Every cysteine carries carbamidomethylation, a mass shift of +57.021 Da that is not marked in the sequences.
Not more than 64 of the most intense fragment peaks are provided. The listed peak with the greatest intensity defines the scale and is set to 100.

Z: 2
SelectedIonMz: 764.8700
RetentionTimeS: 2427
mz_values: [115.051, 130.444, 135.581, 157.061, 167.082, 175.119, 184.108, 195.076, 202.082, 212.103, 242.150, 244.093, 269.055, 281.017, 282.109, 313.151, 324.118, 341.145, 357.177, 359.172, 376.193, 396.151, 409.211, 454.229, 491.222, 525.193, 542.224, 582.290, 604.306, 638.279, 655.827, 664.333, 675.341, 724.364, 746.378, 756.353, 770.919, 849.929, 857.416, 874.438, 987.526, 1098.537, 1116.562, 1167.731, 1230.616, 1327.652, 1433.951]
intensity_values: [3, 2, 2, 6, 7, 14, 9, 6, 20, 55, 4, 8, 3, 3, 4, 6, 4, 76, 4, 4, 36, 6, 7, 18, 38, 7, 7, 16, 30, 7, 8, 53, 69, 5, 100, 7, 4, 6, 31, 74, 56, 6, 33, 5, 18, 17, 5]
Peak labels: y1 = 175.119, y3 = 376.193, y4 = 491.222, y5 = 604.306, y6 = 675.341, y7 = 746.378, y8 = 874.438, y9 = 987.526, y10 = 1116.562, y11 = 1230.616, y12 = 1327.652, y12++ = 664.333, b2 = 202.082, b5 = 542.224, y8-NH3 = 857.416, y12-NH3++ = 655.827, b3-NH3 = 282.109, b4-NH3 = 396.151, b5-NH3 = 525.193, b6-NH3 = 638.279, p-NH3++ = 756.353, internal-NP-CO = 184.108, internal-NP = 212.103, internal-LQ = 242.150, internal-NE = 244.093, internal-PNE = 341.145, internal-NEL = 357.177, internal-PNEL = 454.229, internal-PNELQ = 582.290
Matches:
* SNPNELQAAIDSNR: secure, 99%
Precursor mass error: -1.5 ppm; Share of listed intensity explained: 91%; Cleavages seen: 11 of 13; From protein: AT-rich interactive domain-containing protein 3A (ARID3A, Q99856); Location: 333-346; Taxon: Homo sapiens; Measured neutral mass: 1527.725 Da; Residues whose order the peaks leave open: S1-N2, S12-N13

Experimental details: Sample origin: Homo sapiens. The data were collected using HCD fragmentation.